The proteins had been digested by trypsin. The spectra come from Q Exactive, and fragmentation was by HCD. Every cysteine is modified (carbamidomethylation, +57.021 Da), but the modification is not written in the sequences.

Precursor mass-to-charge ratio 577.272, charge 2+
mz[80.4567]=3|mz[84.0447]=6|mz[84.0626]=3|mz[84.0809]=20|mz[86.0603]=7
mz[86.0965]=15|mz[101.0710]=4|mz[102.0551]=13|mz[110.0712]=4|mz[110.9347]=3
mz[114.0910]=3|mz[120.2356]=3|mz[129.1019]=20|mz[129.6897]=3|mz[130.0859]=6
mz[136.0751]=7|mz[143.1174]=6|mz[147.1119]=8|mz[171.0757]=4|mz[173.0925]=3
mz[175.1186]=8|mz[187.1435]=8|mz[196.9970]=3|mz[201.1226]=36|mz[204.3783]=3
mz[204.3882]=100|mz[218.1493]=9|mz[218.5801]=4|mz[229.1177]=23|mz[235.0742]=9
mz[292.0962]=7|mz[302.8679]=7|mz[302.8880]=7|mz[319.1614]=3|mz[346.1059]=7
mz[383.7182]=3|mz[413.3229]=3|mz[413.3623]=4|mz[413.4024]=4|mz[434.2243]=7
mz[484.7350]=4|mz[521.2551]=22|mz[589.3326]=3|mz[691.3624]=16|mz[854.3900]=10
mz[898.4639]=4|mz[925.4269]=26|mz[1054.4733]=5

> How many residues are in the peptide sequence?
Residues: 11.

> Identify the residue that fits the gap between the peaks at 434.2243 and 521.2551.
A residue mass of 87.0320, that of serine (S), matches the observed gap of 87.0308.

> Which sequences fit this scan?
1. VEAM[Dioxidation]GISSEAK (90%)

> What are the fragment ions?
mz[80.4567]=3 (none)|mz[84.0447]=6 (imm. E-H2O)|mz[84.0626]=3 (none)|mz[84.0809]=20 (imm. K-NH3)|mz[86.0603]=7 (none)
mz[86.0965]=15 (imm. L/I)|mz[101.0710]=4 (none)|mz[102.0551]=13 (imm. E)|mz[110.0712]=4 (none)|mz[110.9347]=3 (none)
mz[114.0910]=3 (none)|mz[120.2356]=3 (none)|mz[129.1019]=20 (y1-H2O)|mz[129.6897]=3 (none)|mz[130.0859]=6 (y1-NH3)
mz[136.0751]=7 (none)|mz[143.1174]=6 (none)|mz[147.1119]=8 (y1)|mz[171.0757]=4 (none)|mz[173.0925]=3 (none)
mz[175.1186]=8 (none)|mz[187.1435]=8 (none)|mz[196.9970]=3 (none)|mz[201.1226]=36 (a2)|mz[204.3783]=3 (none)
mz[204.3882]=100 (none)|mz[218.1493]=9 (y2)|mz[218.5801]=4 (none)|mz[229.1177]=23 (b2)|mz[235.0742]=9 (none)
mz[292.0962]=7 (internal AM[Dioxidation]G)|mz[302.8679]=7 (none)|mz[302.8880]=7 (none)|mz[319.1614]=3 (none)|mz[346.1059]=7 (none)
mz[383.7182]=3 (none)|mz[413.3229]=3 (none)|mz[413.3623]=4 (none)|mz[413.4024]=4 (none)|mz[434.2243]=7 (y4)
mz[484.7350]=4 (none)|mz[521.2551]=22 (y5)|mz[589.3326]=3 (none)|mz[691.3624]=16 (y7)|mz[854.3900]=10 (y8)
mz[898.4639]=4 (none)|mz[925.4269]=26 (y9)|mz[1054.4733]=5 (y10)

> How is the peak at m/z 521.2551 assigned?
The m/z 521.2551 peak is y5, meaning the last 5 residues (SSEAK), charge 1+.

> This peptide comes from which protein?
Titin (Ttn, A2ASS6), residues 13789 to 13799.

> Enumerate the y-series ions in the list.
y1, y2, y4, y5, y7, y8, y9 and y10.